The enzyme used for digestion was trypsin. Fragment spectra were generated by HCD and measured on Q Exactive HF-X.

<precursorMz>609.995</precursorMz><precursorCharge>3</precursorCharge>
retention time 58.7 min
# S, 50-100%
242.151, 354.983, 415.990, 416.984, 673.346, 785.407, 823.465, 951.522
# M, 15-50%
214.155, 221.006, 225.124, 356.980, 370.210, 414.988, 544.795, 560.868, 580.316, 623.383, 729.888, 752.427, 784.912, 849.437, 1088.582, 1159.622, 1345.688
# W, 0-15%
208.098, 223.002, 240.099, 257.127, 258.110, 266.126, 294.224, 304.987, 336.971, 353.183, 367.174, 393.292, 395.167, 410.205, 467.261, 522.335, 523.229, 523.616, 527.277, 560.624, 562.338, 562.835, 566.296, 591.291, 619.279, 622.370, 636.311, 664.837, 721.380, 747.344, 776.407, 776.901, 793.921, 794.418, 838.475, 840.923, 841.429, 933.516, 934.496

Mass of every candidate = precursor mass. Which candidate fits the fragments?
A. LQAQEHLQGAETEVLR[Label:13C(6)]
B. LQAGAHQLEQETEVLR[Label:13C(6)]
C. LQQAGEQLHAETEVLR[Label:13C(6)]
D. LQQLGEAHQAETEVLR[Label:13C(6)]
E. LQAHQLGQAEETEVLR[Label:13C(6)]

D fits best. How many b and y ions match? 8 for A, 9 for B, 10 for C, 17 for D and 7 for E.

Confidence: very high
Explained peaks: a_2 (214.16) | b_2-NH3 (225.12) | internal GEA-H2O (240.10) | b_2 (242.15) | internal QQ (257.13) | internal GEA (258.11) | internal HQ (266.13) | y_2 (294.22) | b_3-NH3 (353.18) | b_3 (370.21) | y_3 (393.29) | internal GEAH (395.17) | y_8-H2O(2+) (467.26) | y_4 (522.34) | y_9(2+) (544.80) | y_10(2+) (580.32) | y_5 (623.38) | y_12-NH3(2+) (664.84) | y_12(2+) (673.35) | y_13-NH3(2+) (721.38) | y_13(2+) (729.89) | y_6 (752.43) | y_14-H2O(2+) (784.91) | y_14-NH3(2+) (785.41) | y_14(2+) (793.92) | y_14(2+) 13C (794.42) | y_7 (823.47) | y_15-NH3(2+) (849.44) | y_8-H2O (933.52) | y_8-NH3 (934.50) | y_8 (951.52) | y_9 (1088.58) | y_10 (1159.62) | y_12 (1345.69)